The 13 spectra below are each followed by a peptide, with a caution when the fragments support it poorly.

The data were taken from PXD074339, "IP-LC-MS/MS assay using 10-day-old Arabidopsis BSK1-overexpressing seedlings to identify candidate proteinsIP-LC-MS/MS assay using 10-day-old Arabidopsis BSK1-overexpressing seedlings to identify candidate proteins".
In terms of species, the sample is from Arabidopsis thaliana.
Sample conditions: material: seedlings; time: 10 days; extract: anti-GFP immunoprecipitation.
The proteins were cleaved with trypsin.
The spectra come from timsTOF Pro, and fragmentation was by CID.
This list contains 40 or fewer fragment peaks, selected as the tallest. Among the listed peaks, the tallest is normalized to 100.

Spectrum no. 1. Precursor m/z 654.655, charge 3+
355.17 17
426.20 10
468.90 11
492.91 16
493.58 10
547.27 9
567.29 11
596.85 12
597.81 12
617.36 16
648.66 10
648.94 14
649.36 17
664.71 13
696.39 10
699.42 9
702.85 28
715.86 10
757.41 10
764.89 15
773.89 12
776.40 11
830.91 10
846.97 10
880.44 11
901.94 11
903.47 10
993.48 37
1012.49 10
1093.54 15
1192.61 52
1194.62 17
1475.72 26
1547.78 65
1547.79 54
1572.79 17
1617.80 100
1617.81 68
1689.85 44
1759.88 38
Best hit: AVEIHHGWYVPDAAAAAPS
Est. probability: 0.80
Labelled peaks:
mz,ion
1617.80,b(15)
1192.61,b(10)
1759.88,b(17)
702.85,b(12) 2+
1475.72,b(13)
355.17,internal-PDAA
764.89,b(14)-H2O 2+
1093.54,b(9)
773.89,b(14) 2+
880.44,b(17) 2+
648.66,p-H2O 3+
547.27,b(9) 2+

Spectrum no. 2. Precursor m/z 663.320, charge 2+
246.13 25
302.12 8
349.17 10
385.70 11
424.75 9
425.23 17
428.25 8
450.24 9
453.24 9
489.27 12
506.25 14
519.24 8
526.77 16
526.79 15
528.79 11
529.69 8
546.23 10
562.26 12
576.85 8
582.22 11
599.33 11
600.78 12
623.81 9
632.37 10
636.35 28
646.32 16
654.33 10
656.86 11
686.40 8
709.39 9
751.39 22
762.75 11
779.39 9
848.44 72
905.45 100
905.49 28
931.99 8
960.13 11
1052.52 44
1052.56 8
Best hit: SWFGPN[+0.9840]GQYIR
Est. probability: 0.98
Labelled peaks:
mz,ion
905.45,y(8)
848.44,y(7)
1052.52,y(9)
636.35,y(5)
246.13,a(2)
751.39,y(6)
526.77,y(9) 2+
654.33,p-H2O 2+
453.24,y(8) 2+

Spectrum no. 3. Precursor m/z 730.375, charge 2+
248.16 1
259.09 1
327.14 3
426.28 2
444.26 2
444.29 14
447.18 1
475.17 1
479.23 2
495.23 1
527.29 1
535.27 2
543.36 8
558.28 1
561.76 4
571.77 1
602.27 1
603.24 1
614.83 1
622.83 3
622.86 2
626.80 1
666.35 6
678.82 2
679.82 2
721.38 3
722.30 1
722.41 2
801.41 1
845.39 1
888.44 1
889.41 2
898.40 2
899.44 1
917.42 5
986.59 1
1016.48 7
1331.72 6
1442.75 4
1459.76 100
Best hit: [+57.0215]-ASEEEKWVPVTK
Est. probability: 0.40
Labelled peaks:
mz,ion
1459.76,p
444.29,y(4)
543.36,y(5)
1016.48,b(8)
1331.72,y(11)
666.35,y(11) 2+
917.42,b(7)
622.83,y(10) 2+
721.38,p-H2O 2+
889.41,a(7)
426.28,y(4)-H2O
603.24,b(5)
475.17,internal-SEEE
248.16,y(2)
986.59,y(8)

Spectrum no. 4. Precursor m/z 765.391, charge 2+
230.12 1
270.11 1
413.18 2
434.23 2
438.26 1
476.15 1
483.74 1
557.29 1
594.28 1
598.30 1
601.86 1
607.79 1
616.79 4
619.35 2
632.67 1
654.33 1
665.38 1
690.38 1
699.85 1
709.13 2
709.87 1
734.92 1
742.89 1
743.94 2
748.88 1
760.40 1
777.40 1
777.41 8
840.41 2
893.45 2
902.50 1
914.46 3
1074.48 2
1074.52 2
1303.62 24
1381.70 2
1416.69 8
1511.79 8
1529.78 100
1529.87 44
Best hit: ILAGTC[+57.0215]HSAK[+57.0215]MQR
Est. probability: 0.75
Labelled peaks:
mz,ion
1529.78,p
1303.62,y(11)
1416.69,y(12)
616.79,y(10) 2+
914.46,y(7)
434.23,y(3)
1074.48,y(8)
840.41,b(8)
619.35,y(4)
893.45,b(9)-H2O
438.26,b(5)-H2O
230.12,internal-AGT
760.40,y(6)-NH3
607.79,y(10)-H2O 2+
777.40,y(6)
690.38,y(5)
699.85,y(12)-H2O 2+
598.30,b(6)-H2O

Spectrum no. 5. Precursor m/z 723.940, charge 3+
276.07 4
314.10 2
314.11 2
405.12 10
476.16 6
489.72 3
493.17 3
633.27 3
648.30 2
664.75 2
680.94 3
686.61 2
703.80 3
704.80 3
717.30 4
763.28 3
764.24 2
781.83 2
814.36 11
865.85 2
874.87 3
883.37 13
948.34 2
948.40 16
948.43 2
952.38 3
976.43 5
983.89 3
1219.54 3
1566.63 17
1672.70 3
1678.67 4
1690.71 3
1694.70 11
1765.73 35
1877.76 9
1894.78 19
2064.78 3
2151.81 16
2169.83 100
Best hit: DC[+57.0215]EAQC[+57.0215]YEHYPHSC[+57.0215]KGE
Est. probability: 0.90
Labelled peaks:
mz,ion
2169.83,p
1765.73,y(14)
1894.78,y(15)
1566.63,y(12)
883.37,y(14) 2+
1694.70,y(13)
814.36,y(7)
405.12,b(3)
1877.76,y(15)-NH3
476.16,b(4)
276.07,b(2)
717.30,y(6)
703.80,y(11) 2+
874.87,y(14)-NH3 2+
764.24,b(6)

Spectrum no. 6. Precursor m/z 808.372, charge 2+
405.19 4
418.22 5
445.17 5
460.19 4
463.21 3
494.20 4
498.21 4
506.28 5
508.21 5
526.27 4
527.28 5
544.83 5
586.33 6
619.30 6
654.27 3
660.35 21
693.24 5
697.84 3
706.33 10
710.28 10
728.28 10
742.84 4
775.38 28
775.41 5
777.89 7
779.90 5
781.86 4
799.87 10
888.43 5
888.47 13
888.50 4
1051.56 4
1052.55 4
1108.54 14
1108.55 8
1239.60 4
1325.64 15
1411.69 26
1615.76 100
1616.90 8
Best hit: GFSSEGYIDGK[+57.0215]NER
Est. probability: 0.65
Lower-ranked matches: GFSSEGYIDGKNE[+57.0215]R 0.05
Labelled peaks for the first candidate:
mz,ion
1615.76,p
775.38,y(6)
660.35,y(5)
1108.54,y(9)
888.47,y(7)
706.33,y(12) 2+
728.28,b(7)
710.28,b(7)-H2O
799.87,p-NH3 2+
619.30,y(10) 2+
508.21,b(5)
418.22,y(3)
526.27,y(8) 2+

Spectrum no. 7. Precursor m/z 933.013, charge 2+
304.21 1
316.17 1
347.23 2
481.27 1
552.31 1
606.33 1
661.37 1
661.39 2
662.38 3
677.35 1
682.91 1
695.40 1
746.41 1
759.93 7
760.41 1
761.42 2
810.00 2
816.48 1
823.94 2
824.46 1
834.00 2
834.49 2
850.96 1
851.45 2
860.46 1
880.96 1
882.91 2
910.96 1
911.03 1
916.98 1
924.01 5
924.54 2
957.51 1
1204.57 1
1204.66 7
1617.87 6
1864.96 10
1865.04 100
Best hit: FVVEKNSLSVTSPESIK selected as M+1
Est. probability: 0.70
Labelled peaks:
mz,ion
1204.66,b(11)
1617.87,y(15)
924.01,p-NH3 2+
761.42,y(7)
347.23,y(3)
860.46,y(8)
552.31,b(10) 2+

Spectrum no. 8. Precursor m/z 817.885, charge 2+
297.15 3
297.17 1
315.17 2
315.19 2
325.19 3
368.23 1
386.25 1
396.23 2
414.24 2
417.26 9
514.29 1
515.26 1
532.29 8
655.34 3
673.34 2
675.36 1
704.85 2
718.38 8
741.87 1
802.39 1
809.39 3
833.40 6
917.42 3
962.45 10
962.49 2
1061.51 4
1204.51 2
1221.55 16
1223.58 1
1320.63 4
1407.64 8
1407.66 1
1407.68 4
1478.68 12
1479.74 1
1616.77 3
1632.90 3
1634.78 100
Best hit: GVASVC[+57.0215]VEDWN[+0.9840]NRK
Est. probability: 0.95
Labelled peaks:
mz,ion
1634.78,p
1221.55,y(9)
1478.68,y(12)
962.45,y(7)
417.26,y(3)
532.29,y(4)
1407.64,y(11)
718.38,y(5)
833.40,y(6)
1320.63,y(10)
1061.51,y(8)
917.42,b(9)
809.39,p-NH3 2+
655.34,b(7)-H2O
315.17,b(4)
396.23,b(5)-H2O
1204.51,y(9)-NH3
414.24,b(5)
673.34,b(7)
802.39,b(8)
515.26,y(4)-NH3

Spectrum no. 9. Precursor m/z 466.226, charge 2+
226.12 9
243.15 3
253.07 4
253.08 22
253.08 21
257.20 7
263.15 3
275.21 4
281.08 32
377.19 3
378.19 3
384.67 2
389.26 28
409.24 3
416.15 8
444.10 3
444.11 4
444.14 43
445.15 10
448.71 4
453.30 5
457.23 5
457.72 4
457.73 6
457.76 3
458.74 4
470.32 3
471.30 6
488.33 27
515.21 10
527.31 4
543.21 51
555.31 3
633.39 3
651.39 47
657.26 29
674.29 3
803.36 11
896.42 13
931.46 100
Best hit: C[+39.9949]HYVNKK
Est. probability: 0.75
Labelled peaks:
mz,ion
931.46,p
543.21,b(4)
651.39,y(5)
444.14,b(3)
281.08,b(2)
657.26,b(5)
389.26,y(3)
488.33,y(4)
253.08,a(2)
515.21,a(4)
416.15,a(3)
457.73,p-H2O 2+ M+1
471.30,y(4)-NH3
457.23,p-H2O 2+
457.72,p-NH3 2+
275.21,y(2)
377.19,internal-YVN
384.67,b(6)-NH3 2+

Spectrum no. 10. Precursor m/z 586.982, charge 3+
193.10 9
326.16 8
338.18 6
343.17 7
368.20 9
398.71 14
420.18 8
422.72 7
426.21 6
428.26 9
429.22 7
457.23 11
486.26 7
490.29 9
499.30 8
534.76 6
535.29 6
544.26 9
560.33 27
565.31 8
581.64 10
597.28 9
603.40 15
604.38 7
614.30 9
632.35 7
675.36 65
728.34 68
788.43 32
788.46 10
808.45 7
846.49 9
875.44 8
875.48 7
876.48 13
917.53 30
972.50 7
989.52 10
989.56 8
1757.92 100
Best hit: ARDEAANLADQLNKTK selected as M+1
Est. probability: 0.50
Labelled peaks:
mz,ion
1757.92,p
728.34,b(7)
490.29,y(4)
614.30,b(6)
343.17,b(3)

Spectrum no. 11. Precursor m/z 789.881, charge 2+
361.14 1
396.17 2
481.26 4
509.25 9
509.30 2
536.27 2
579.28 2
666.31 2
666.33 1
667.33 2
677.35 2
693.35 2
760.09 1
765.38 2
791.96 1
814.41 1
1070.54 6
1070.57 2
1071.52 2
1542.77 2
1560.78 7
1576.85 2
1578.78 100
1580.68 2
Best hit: H[+57.0215]SNIPAHVSPC[+57.0215]FR
Est. probability: 0.20
Lower-ranked matches: [+57.0215]-HSNIPAHVSPC[+57.0215]FR 0.15
Labelled peaks for the first candidate:
mz,ion
1578.78,p
509.25,b(4)
1070.54,y(9)
481.26,a(4)
396.17,b(3)
666.31,y(5)
677.35,b(6)
765.38,y(6)
579.28,y(4)
814.41,b(7)

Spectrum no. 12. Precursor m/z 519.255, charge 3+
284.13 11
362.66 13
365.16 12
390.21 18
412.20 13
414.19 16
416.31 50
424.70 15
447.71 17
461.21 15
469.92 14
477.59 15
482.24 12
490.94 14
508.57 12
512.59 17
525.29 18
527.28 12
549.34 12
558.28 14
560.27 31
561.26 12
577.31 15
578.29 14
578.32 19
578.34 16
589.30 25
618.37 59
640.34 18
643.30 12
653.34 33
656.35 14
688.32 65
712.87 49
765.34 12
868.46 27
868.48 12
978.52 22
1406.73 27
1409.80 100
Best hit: MDK[+57.0215]AGQYSSDLRK
Est. probability: 0.25
Lower-ranked matches: MD[+57.0215]KAGQYSSDLRK 0.10
Labelled peaks for the first candidate:
mz,ion
688.32,b(6)
618.37,y(5)
416.31,y(3)
712.87,y(12) 2+
1406.73,y(12)-H2O
868.46,y(7)
978.52,y(8)-H2O
414.19,b(3)-H2O
527.28,y(9) 2+

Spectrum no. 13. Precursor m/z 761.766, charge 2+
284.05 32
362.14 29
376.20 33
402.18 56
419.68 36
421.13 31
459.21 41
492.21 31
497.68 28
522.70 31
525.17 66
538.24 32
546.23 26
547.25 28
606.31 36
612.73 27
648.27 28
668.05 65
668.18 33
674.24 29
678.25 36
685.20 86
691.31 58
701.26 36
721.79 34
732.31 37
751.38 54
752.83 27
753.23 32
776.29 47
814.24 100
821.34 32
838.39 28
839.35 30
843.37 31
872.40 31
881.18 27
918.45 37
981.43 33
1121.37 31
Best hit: NTWGSYEC[+57.0215]SC[+57.0215]SGD
Est. probability: 0.85
Labelled peaks:
mz,ion
814.24,y(7)
685.20,y(6)
525.17,y(5)
402.18,b(3)
459.21,b(4)
1121.37,y(10)
546.23,b(5)